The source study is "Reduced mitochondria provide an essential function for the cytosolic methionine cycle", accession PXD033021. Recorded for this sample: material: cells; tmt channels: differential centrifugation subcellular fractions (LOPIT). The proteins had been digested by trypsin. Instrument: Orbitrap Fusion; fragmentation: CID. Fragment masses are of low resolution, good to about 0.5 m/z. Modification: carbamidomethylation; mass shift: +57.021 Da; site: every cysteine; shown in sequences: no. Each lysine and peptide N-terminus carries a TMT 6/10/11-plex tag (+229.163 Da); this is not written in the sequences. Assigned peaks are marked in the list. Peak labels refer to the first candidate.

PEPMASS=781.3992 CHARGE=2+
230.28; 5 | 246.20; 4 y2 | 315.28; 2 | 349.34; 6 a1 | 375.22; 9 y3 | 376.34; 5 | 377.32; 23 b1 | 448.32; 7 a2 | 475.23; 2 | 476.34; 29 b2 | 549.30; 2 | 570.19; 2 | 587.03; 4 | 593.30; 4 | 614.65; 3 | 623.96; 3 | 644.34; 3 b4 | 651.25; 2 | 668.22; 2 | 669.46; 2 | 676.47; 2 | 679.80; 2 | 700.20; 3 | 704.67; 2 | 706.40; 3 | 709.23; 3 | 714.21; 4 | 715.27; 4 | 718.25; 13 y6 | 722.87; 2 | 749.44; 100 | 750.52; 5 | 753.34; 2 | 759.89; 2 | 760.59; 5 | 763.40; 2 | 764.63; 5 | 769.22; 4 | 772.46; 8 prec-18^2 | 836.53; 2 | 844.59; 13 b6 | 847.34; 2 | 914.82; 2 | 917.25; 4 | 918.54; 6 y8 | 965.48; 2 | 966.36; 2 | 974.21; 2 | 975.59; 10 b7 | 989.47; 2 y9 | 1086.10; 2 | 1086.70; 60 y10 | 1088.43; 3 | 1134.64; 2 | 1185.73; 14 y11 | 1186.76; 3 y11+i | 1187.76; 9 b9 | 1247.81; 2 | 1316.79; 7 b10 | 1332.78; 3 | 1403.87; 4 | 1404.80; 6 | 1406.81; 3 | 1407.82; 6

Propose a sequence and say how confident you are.
FVPAAEMPDEAR (99%)

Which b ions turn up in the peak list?
b1, b2, b4, b6, b7, b9 and b10.

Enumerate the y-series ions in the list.
y2, y3, y6, y8, y9, y10 and y11.

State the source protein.
WD-40 repeat protein (PAPYR_7682, A0ABQ8UCF2), residues 874 to 885.